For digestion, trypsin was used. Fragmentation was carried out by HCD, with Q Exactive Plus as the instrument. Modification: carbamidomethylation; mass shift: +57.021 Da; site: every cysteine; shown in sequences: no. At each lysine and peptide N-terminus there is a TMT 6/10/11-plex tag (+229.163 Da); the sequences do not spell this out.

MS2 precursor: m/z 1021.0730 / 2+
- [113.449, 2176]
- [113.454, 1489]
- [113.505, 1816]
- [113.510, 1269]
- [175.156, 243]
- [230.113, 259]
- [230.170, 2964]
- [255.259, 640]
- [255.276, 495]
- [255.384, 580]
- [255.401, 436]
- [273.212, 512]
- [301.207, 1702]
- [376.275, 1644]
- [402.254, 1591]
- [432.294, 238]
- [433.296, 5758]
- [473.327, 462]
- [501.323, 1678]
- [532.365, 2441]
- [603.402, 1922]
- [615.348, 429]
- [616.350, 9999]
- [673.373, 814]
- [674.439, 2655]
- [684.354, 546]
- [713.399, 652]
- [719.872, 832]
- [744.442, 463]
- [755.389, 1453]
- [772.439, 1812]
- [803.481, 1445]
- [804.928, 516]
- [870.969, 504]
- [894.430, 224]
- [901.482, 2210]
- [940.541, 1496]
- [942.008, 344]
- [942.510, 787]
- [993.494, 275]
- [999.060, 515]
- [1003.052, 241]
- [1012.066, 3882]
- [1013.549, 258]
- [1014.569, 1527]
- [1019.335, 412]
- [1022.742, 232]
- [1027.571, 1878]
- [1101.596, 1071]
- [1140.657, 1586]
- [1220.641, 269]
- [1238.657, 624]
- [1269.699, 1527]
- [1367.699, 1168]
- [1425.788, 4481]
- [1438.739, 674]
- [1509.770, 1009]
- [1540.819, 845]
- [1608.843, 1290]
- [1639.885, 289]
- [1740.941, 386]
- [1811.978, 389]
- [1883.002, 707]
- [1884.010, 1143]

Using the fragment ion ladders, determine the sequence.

A precursor at m/z 1021.0730 with charge 2+ means a neutral mass of 2040.131 Da.

y ladder as read from the C-terminus, with water plus a proton (19.018) as the base:
y1 376.275: +357.257 = K(+229.16)
y2 433.296: +57.021 = G
y3 532.365: +99.069 = V
y4 603.402: +71.037 = A
y5 674.439: +71.037 = A
y6 803.481: +129.042 = E
y7 940.541: +137.060 = H
y8 1027.571: +87.030 = S
y9 1140.657: +113.086 = L/I
y10 1269.699: +129.042 = E
y(n) 1425.788: +156.089 = a gap (could be R, or G + V, in either order)
y(n) 1540.819: +115.031 = D
y(n) 1639.885: +99.066 = V
y(n) 1740.941: +101.056 = T
The gap from the last y ion to the whole peptide (MH+) is 300.20, which corresponds to A with the terminal +229.16

b ions in order from the N-terminus, measured from a proton (1.007):
b1 301.207: +300.200 = A with the terminal +229.16
b2 402.254: +101.047 = T
b3 501.323: +99.069 = V
b4 616.350: +115.027 = D
b5 673.373: +57.023 = G
b6 772.439: +99.066 = V
b7 901.482: +129.043 = E
b8 1014.569: +113.087 = L/I
b9 1101.596: +87.027 = S
b10 1238.657: +137.061 = H
b11 1367.699: +129.042 = E
b12 1438.739: +71.040 = A
b13 1509.770: +71.031 = A
b14 1608.843: +99.073 = V
Remaining mass between the last b ion and MH+ - H2O: 414.29 = a gap (could be G + K(+229.16), in either order)

Sequence matched: ATVDGVELSHEAAVGK (theoretical mass 2040.126 Da). The ladders do not distinguish L from I.

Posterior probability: 0.99
Interpreted peaks:
| m/z | ion |
|---|---|
| 230.170 | tag ion |
| 273.212 | a1 |
| 301.207 | b1 |
| 376.275 | y1 |
| 402.254 | b2 |
| 433.296 | y2 |
| 473.327 | a3 |
| 501.323 | b3 |
| 532.365 | y3 |
| 603.402 | y4 |
| 616.350 | b4 |
| 673.373 | b5 |
| 674.439 | y5 |
| 684.354 | b11++ |
| 713.399 | y12++ |
| 719.872 | b12++ |
| 744.442 | a6 |
| 755.389 | b13++ |
| 772.439 | b6 |
| 803.481 | y6 |
| 804.928 | b14++ |
| 870.969 | y15++ |
| 901.482 | b7 |
| 940.541 | y7 |
| 1012.066 | precursor-H2O++ |
| 1014.569 | b8 |
| 1027.571 | y8 |
| 1101.596 | b9 |
| 1140.657 | y9 |
| 1220.641 | b10-H2O |
| 1238.657 | b10 |
| 1269.699 | y10 |
| 1367.699 | b11 |
| 1425.788 | y12 |
| 1438.739 | b12 |
| 1509.770 | b13 |
| 1540.819 | y13 |
| 1608.843 | b14 |
| 1639.885 | y14 |
| 1740.941 | y15 |